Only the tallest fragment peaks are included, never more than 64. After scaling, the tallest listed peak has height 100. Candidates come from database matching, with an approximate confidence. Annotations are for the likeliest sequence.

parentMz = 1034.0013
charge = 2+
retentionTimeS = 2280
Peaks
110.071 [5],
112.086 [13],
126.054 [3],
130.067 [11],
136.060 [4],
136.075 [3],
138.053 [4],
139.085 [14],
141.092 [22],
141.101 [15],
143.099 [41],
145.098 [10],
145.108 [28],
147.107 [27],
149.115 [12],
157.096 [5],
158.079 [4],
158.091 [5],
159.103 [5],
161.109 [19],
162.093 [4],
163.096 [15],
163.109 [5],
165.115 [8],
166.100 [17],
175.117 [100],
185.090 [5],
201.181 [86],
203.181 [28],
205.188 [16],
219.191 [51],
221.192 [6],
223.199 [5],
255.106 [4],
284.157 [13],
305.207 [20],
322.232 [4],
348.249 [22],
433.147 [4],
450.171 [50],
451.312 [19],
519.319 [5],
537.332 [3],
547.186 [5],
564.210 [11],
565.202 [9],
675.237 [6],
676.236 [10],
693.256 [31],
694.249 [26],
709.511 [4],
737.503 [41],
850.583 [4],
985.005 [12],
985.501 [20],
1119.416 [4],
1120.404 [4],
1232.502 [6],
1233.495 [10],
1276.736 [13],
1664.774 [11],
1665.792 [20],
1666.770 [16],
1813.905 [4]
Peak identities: 175.117: y1; 450.171: y3; 564.210: y4; 693.256: y5; 737.503: b1; 850.583: b2; 158.091: y1-NH3; 433.147: y3-NH3; 547.186: y4-NH3; 675.237: y5-H2O; 676.236: y5-NH3; 1119.416: y9-H3PO4; 1232.502: y10-H3PO4; 1276.736: b6-H3PO4; 709.511: a1; 985.005: p-H3PO4++; 112.086: immonium R-NH3; 305.207: intact tag; 985.501: p-H3PO4++ M+1
Top hit: [iTRAQ8plex]-K[iTRAQ8plex]LS[Phospho]ELDENC[Carbamidomethyl]DR (prob. 0.99)
Molecular formula: C68[13C]14H140N23[15N]2O32PS
Calculated mass: 2065.9965 Da
Precursor mass error: -4.1 ppm
Matched intensity: 36%
Bonds covered: 6 of 10
Observed mass: 2065.988 Da
Residues the ladder does not order: S3-D6, C9-D10

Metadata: Organism(s): Drosophila melanogaster. The study asks how Wolbachia (wMel) infection changes the phosphoproteome of the male reproductive system of Drosophila melanogaster, in relation to spermatogenesis. Male reproductive systems from Wolbachia-infected flies and uninfected (Wolbachia-free) flies were compared in three biological replicates each using iTRAQ labelling and phosphopeptide enrichment. Enzyme used for proteolysis: trypsin. Data were collected with HCD fragmentation on Q Exactive HF.